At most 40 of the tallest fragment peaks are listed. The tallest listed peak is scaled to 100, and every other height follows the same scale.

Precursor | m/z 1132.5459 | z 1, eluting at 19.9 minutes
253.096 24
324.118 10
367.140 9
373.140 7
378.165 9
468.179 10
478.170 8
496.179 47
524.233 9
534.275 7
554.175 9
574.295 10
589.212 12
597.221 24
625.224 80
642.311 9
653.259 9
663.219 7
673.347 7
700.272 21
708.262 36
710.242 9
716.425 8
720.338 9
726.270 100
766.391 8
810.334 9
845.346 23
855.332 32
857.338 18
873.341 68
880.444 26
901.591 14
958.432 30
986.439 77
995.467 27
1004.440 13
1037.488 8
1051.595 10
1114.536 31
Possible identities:
1. HDNEETFLK (prob. 0.99)
Mods: none
Formula: C49H73N13O18
Monoisotopic mass: 1131.5197 Da
Precursor mass error: +16.8 ppm
Backbone bonds with an ion: 8 of 8
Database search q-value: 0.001
Source protein: Albumin (ALB, P02768)
Protein's organism: Homo sapiens
Measured neutral mass: 1131.539 Da
Fragment assignments:
  726.270 b6
  625.224 b5
  986.439 b8
  873.341 b7
  496.179 b4
  708.262 b6-H2O
  855.332 b7-H2O
  1114.536 precursor-H2O
  958.432 a8
  995.467 y8
  880.444 y7
  253.096 b2
  597.221 a5
  845.346 a7
  468.179 a4
  378.165 ETF internal
  367.140 b3
  766.391 y6
  478.170 b4-H2O
  373.140 NEE internal

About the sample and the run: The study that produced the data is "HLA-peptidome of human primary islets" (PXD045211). Material from Homo sapiens was analysed. Sample details: material: pancreatic islets; clinical group: non-diabetic donor; treatment: none (untreated); extract: HLA class I-bound peptides (W6/32 immunoprecipitation). No protease was used to prepare these peptides. Tandem mass spectra were obtained on timsTOF SCP.